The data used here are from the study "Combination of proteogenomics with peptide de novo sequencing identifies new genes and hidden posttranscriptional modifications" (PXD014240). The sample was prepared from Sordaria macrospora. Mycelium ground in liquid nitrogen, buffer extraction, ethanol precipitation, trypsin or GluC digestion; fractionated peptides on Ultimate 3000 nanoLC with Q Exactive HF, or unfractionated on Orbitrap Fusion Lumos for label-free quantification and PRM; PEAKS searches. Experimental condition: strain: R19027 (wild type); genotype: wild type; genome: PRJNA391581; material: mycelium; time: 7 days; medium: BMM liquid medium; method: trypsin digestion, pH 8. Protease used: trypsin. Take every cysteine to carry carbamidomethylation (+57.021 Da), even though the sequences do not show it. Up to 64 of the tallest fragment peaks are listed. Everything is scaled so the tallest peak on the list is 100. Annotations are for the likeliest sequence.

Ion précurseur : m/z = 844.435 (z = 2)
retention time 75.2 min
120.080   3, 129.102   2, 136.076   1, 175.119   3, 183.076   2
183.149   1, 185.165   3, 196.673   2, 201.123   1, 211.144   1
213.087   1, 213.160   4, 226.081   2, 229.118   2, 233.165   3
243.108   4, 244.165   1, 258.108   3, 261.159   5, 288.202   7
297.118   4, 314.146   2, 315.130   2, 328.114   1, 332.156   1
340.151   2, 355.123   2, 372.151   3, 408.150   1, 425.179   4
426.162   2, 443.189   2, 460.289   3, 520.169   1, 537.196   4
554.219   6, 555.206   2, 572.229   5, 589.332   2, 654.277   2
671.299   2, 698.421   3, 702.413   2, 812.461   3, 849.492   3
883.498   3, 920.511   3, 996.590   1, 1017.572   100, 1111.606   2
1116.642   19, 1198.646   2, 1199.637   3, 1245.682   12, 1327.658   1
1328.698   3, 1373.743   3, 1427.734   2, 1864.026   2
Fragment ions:
175.119 → y1
460.289 → y4
589.332 → y5
702.413 → y6
849.492 → y7
920.511 → y8
1017.572 → y9
1116.642 → y10
1245.682 → y11
1373.743 → y12
315.130 → b3
443.189 → b4
572.229 → b5
671.299 → b6
183.076 → b2-H2O
297.118 → b3-H2O
425.179 → b4-H2O
426.162 → b4-NH3
554.219 → b5-H2O
555.206 → b5-NH3
654.277 → b6-NH3
201.123 → internal EV-CO
229.118 → internal EV
243.108 → internal NQ
258.108 → internal QE
314.146 → internal ANQ
372.151 → internal NQE
120.080 → immonium F
Proposed peptide: EANQEVPAFLETIAR
Chance of being right: 98%
Molecular formula: C74H118N20O25
Matched intensity: 74%
Bonds covered: 10 of 14
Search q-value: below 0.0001
Protein: ATP-dependent RNA helicase DED1 (SMACR_04056, A0A8S8ZYC0)
Precursor neutral mass: 1686.855 Da
Likely interfering peptide: LFVESDLANPALLER (2+), giving b2 261.159, y6 698.421, y7 812.461, y8 883.498, y9 996.590, y10 1111.606, y11 1198.646